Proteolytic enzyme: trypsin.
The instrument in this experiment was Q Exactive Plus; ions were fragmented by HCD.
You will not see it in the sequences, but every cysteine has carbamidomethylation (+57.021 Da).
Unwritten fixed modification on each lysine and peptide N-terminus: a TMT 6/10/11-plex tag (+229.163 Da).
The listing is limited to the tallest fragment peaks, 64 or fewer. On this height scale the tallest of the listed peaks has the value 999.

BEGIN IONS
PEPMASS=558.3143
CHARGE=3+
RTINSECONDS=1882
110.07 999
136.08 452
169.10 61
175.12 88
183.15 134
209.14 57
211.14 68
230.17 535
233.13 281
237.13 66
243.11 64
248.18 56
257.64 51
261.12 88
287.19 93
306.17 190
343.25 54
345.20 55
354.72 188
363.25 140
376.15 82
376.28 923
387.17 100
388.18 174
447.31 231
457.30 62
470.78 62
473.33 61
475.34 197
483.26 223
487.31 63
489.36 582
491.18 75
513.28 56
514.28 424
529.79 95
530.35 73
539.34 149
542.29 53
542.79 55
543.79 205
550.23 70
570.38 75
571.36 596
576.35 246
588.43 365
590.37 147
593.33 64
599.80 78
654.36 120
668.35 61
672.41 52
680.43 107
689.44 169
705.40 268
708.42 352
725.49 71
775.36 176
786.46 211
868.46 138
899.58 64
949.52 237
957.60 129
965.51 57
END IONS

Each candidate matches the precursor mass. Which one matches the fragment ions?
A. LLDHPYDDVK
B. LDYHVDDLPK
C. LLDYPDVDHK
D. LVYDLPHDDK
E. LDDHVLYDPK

Candidate A, LLDHPYDDVK. b and y ions that find a matching peak: 13 for A, 3 for B, 3 for C, 2 for D and 3 for E.

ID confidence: 99%
Annotated peaks:
immonium H	110.07
y1	376.28
b3	571.36
whole tag	230.17
immonium Y	136.08
b4	708.42
internal-PY-CO	233.13
y4	705.40
y6²⁺	483.26
y2	475.34
b4²⁺	354.72
y3	590.37
y5	868.46
a4	680.43
internal-PY	261.12
internal-PYD	376.15
b8²⁺	599.80
internal-PYDD	491.18
y6	965.51
y7-H2O²⁺	542.79
b1	343.25
b7²⁺	542.29